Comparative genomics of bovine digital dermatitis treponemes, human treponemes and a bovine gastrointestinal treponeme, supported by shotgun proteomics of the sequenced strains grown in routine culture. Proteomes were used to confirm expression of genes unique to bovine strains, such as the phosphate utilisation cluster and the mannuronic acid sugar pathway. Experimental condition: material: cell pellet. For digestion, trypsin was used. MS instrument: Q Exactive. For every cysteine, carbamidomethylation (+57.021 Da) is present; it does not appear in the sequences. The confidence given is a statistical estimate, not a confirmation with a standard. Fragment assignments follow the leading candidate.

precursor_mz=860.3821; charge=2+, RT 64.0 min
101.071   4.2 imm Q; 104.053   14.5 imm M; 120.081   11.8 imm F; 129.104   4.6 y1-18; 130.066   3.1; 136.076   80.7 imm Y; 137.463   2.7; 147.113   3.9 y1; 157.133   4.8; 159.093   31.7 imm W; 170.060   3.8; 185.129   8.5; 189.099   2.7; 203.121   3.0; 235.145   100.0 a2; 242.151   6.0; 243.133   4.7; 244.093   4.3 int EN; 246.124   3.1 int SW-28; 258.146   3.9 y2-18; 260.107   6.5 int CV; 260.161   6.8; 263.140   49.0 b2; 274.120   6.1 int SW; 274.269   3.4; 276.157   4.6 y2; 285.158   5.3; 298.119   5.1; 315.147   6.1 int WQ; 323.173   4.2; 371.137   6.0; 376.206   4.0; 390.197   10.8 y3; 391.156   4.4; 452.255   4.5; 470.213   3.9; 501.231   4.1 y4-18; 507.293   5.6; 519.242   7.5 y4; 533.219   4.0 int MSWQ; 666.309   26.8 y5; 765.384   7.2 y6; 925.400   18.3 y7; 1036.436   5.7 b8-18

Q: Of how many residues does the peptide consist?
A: It has 13 residues.

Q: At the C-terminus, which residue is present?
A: K, lysine.

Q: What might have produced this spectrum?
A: YVMSWQCVFENEK (99%)

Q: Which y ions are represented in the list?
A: y1, y2, y3, y4, y5, y6 and y7.

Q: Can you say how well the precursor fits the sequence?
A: Theoretical m/z 860.3789; mass error +3.7 ppm.

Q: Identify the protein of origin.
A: OmpA-like domain-containing protein (HMPREF9195_00885, A0AA87NSX2, Treponema medium), residues 378 to 390.

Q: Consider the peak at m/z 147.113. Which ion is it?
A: At m/z 147.113 the ion is y1, which denotes the last residue (K), charge 1+.